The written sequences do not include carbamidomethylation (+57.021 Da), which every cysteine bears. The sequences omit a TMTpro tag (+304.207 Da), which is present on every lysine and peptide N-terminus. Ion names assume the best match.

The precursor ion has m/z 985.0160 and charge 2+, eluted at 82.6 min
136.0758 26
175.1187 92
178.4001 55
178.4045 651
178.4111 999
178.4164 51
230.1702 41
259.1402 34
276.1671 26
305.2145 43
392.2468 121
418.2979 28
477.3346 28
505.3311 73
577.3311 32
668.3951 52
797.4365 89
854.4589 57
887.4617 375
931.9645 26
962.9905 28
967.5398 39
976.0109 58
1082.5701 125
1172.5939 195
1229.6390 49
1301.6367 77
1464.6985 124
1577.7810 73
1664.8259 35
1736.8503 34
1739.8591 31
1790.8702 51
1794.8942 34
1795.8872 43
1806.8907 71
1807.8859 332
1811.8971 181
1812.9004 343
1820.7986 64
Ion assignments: y(1) at 175.1187, y(2) at 276.1671, y(5) at 577.3311, y(7) at 887.4617, y(10) at 1172.5939, y(11) at 1301.6367, y(12) at 1464.6985, y(13) at 1577.7810, b(1) at 392.2468, b(2) at 505.3311, b(3) at 668.3951, b(4) at 797.4365, b(5) at 854.4589, b(6) at 967.5398, b(7) at 1082.5701, b(8) at 1229.6390, y(2)-NH3 at 259.1402, a(2) at 477.3346, p-H2O 2+ at 976.0109, imm. Y at 136.0758, tag ion at 305.2145
Peptide: SLYEGIDFYTSITR
Confidence: very high
Monoisotopic mass: 1968.0165 Da; Precursor mass error: +0.5 ppm; Matched intensity: 37%; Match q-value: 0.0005; Specificity: one end was not made by the enzyme; Residues the ladder does not order: T10-I12

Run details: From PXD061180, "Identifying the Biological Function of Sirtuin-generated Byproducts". The sample comes from Homo sapiens. The sample: strain: HCT116; material: cell lysate; extract: soluble fraction after 48-58 °C heat gradient; multiplexed treatments: water control, O-acetyl-ADP-ribose, ADP-ribose, nicotinamide, NAD, AMP (1 mM each). Cleaved with trypsin. MS/MS on Orbitrap Fusion Lumos, fragmentation by HCD.